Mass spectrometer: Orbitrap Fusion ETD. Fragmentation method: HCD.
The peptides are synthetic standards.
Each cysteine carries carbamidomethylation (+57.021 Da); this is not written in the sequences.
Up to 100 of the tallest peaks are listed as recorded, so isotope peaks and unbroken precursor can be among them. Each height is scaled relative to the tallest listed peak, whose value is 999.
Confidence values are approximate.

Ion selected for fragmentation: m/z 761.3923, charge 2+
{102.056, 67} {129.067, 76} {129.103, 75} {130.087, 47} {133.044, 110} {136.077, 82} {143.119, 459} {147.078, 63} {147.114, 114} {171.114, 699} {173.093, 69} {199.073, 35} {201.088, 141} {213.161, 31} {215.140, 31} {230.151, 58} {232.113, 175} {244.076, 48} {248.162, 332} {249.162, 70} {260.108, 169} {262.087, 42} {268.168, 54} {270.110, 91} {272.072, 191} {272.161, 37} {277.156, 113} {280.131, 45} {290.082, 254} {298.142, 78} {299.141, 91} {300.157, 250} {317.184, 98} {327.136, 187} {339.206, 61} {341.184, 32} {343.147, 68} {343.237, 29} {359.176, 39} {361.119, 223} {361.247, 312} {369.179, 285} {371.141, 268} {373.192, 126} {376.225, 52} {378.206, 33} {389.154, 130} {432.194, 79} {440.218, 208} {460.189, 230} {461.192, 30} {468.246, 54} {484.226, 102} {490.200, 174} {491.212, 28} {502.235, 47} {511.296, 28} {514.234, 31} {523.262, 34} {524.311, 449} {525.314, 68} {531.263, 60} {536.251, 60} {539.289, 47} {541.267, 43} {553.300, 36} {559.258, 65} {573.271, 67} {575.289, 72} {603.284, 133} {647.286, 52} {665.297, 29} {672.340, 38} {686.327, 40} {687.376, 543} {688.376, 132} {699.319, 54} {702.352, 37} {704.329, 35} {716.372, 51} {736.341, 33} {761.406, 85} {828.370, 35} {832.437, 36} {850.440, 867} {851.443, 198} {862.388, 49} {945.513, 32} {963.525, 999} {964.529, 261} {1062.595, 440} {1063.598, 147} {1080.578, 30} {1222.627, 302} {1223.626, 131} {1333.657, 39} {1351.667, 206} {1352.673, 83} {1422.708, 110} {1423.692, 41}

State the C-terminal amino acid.
Lysine, written K.

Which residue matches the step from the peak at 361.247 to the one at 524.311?
The gap comes to 163.064. The residue that fits is tyrosine (Y), residue mass 163.063.

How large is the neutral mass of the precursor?
Taking the proton mass 1.00728 off the m/z and then multiplying by 2 gives 1520.770 Da.

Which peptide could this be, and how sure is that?
1) VAECVLYYYLTK (confidence 99%)

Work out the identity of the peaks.
963.525 y7
850.440 y6
171.114 b2
687.376 y5
143.119 a2
524.311 y4
1062.595 y8
248.162 y2
361.247 y3
1222.627 y9
371.141 int(ECV-18)
964.529 y7+i
290.082 int(EC)
300.157 b3
460.189 b4
361.119 int(AEC)
440.218 int(LYY)
1351.667 y10
851.443 y6+i
272.072 int(EC-18)
327.136 int(YY)
232.113 int(CV-28)
490.200 int(YYY)
260.108 int(CV)
1063.598 y8+i
201.088 int(AE)
603.284 int(LYYY)
688.376 y5+i
1223.626 y9+i
389.154 int(ECV)
373.192 int(CVL)
147.114 y1
277.156 int(LY)
1422.708 y11
133.044 imm(C(cam))
299.141 int(YY-28)
1352.673 y10+i
136.077 imm(Y)
432.194 a4
129.103 y1-18
249.162 int(LY-28)
173.093 int(AE-28)
525.314 y4+i
102.056 imm(E)
559.258 b5
531.263 a5
536.251 int(CVLY)
230.151 y2-18
376.225 int(VLY)
130.087 y1-17
502.235 int(ECVL)
539.289 int(VLYY)
541.267 int(YYLT)
262.087 int(EC-28)
1423.692 y11+i
1333.657 y10-18
672.340 b6
272.161 a3
832.437 y6-18
378.206 int(YLT)
945.513 y7-18
213.161 int(VL)
215.140 int(LT)
461.192 b4+i
343.237 y3-18

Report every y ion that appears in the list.
y1, y2, y3, y4, y5, y6, y7, y8, y9, y10 and y11.

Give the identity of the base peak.
Peak at m/z 963.525, assigned y7: the last 7 residues (LYYYLTK), charge 1+.